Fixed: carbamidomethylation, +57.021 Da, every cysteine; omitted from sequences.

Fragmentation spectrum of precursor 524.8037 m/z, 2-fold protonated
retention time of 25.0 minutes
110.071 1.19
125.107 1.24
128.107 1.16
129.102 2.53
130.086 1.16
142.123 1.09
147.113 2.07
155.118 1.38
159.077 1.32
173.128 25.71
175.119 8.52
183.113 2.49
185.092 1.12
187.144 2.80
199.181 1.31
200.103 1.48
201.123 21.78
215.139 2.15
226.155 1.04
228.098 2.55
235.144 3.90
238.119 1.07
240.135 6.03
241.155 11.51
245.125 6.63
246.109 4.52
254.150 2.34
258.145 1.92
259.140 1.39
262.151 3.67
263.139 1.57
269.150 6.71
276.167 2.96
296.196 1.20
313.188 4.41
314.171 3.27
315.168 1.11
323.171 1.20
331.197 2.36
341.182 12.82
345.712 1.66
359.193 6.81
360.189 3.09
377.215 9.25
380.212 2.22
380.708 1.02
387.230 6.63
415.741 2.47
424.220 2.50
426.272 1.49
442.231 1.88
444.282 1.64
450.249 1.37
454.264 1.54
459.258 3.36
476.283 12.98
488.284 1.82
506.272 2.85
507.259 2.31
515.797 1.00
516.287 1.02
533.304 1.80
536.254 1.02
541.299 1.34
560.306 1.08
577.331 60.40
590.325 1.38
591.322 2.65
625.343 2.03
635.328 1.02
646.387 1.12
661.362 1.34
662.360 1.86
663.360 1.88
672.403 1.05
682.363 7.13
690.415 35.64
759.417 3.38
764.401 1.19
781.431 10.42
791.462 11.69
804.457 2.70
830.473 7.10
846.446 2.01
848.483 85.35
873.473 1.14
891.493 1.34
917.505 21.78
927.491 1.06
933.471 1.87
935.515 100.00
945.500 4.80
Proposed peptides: {"ISGTITVTTR": 0.99}
PTMs: none
Calculated monoisotopic mass: 1047.5924 Da
Error: +0.4 ppm
Matched intensity: 77%
Bonds covered: 9 of 9
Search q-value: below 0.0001
Observed mass: 1047.593 Da
Residues whose order the peaks leave open: none
Fragment assignments:
y1	175.12
y2	276.17
y3	377.22
y4	476.28
y5	577.33
y6	690.42
y6²⁺	345.71
y7	791.46
y8	848.48
y9	935.52
b2	201.12
b3	258.15
b4	359.19
y2-NH3	259.14
y3-NH3	360.19
y4-NH3	459.26
y5-NH3	560.31
y7-H2O²⁺	387.23
y8-H2O	830.47
y8-H2O²⁺	415.74
y9-H2O	917.51
b2-H2O	183.11
b3-H2O	240.14
b4-H2O	341.18
b5-H2O	454.26
a2	173.13
a4	331.20
parent-H2O²⁺	515.80
parent-NH3²⁺	516.29
internal GT	159.08
internal TI-CO	187.14
internal TI	215.14
internal SGT-H2O	228.10
internal SGT	246.11

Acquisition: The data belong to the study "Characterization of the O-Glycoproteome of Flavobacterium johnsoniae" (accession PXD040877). The biological source of the sample is Flavobacterium johnsoniae UW101. Experimental condition: strain: UW101; extract: SDS-PAGE gel bands, trypsin digest. Digestion: trypsin. The instrument used was Orbitrap Fusion Lumos.